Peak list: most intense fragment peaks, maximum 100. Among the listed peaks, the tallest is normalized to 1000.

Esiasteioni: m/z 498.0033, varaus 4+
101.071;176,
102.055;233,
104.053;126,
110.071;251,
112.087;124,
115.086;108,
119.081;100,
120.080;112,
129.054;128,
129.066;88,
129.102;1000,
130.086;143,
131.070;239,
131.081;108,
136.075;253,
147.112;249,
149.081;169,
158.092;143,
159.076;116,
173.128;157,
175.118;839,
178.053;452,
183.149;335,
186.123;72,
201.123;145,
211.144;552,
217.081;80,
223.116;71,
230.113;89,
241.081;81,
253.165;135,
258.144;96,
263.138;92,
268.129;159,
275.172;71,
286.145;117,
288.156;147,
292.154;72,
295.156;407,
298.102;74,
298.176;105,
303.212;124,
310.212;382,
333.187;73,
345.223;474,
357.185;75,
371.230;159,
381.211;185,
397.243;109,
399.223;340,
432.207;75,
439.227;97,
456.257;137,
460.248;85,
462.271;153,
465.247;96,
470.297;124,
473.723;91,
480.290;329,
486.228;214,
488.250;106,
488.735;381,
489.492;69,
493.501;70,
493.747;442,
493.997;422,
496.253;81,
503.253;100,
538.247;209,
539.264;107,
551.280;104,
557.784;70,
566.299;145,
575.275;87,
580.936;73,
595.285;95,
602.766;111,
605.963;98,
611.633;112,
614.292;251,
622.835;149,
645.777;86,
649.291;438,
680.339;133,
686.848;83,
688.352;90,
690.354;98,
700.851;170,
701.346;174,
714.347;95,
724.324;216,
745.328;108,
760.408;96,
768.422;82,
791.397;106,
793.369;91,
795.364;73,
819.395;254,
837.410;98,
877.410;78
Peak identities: 175.118 -> y1; 688.352 -> y5; 201.123 -> b2; 258.144 -> b3; 371.230 -> b4; 158.092 -> y1-NH3; 173.128 -> a2; 493.501 -> precursor-H2O++++; 493.747 -> precursor-NH3++++; 102.055 -> imm E; 104.053 -> imm M; 110.071 -> imm H; 112.087 -> imm R-NH3; 136.075 -> imm Y; 493.997 -> precursor-NH3++++ iso1
Peptide matches:
  LSGIAAENMVVTDVYNHR 0.40

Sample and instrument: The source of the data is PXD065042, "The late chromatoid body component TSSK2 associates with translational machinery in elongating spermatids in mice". Sample organism: Mus musculus. Conditions of this sample: strain: C57BL/6; material: testis lysate; treatment: anti-TSSK2 immunoprecipitation; extract: co-immunoprecipitation on Protein G beads. Proteins were subjected to digestion with trypsin. Instrument used: Q Exactive HF. Fragmentation used: HCD.